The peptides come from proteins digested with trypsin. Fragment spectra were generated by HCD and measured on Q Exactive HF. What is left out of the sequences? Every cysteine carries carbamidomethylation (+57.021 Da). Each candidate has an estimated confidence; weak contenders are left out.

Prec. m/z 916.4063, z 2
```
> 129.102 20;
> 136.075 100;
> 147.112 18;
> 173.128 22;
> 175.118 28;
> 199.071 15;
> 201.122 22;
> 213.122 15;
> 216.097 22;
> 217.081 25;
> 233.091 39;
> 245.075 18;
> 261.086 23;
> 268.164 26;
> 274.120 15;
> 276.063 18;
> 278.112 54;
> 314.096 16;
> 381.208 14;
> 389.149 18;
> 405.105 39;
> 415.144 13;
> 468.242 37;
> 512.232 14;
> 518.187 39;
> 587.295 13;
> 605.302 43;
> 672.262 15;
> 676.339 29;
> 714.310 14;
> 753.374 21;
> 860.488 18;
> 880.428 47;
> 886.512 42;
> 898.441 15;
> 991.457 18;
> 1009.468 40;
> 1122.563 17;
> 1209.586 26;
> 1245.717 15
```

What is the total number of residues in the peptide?
16 residues long.

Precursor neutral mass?
It comes to 1830.798 Da, via (m/z − 1.00728) × 2.

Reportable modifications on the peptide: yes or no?
No modifications to list.

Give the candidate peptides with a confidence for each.
* YNTDESIEGFAHSSFK (99%)

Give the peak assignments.
129.102 is y1-H2O, 136.075 is imm Y, 147.112 is y1, 173.128 is internal SI-CO, 199.071 is internal TD-H2O, 201.122 is internal SI, 216.097 is internal NT, 217.081 is internal TD, 245.075 is internal DE, 261.086 is b2-NH3, 278.112 is b2, 381.208 is y3, 468.242 is y4, 587.295 is y5-H2O, 605.302 is y5, 676.339 is y6, 880.428 is y8, 991.457 is y9-H2O, 1009.468 is y9, 1122.563 is y10, 1209.586 is y11

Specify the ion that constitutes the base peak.
The annotation at m/z 136.075 is imm Y, which stands for the immonium ion of tyrosine.

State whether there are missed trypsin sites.
Zero missed sites.